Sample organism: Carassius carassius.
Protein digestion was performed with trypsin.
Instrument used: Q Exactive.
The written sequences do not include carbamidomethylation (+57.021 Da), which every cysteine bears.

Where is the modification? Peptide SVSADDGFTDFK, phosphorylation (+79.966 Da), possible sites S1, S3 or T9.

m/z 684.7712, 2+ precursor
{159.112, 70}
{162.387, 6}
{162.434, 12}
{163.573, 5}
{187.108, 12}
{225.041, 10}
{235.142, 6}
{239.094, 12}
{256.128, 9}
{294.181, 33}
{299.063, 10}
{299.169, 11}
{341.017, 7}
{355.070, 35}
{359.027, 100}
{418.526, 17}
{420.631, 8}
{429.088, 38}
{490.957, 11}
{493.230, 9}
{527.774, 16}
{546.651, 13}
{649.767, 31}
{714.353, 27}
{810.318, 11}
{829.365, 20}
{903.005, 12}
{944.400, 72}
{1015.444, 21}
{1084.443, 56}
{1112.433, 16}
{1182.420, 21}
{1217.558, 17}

Localization to S3 is in line with b2 at 187.108 and y10 at 1182.420; localization to S1 is not. Evidence: y6 at 714.353, y8 at 944.400 and y9 at 1015.444. Fits S3. Does not fit T9. The site is S3, and the peptide is written SVS[Phospho]ADDGFTDFK.

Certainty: 98%
Assignments: y2 = 294.18, y6 = 714.35, y7 = 829.37, y8 = 944.40, y9 = 1015.44, y10 = 1182.42, b2 = 187.11, y4-NH3 = 493.23, y10-H3PO4 = 1084.44, b3-H3PO4 = 256.13, a2 = 159.11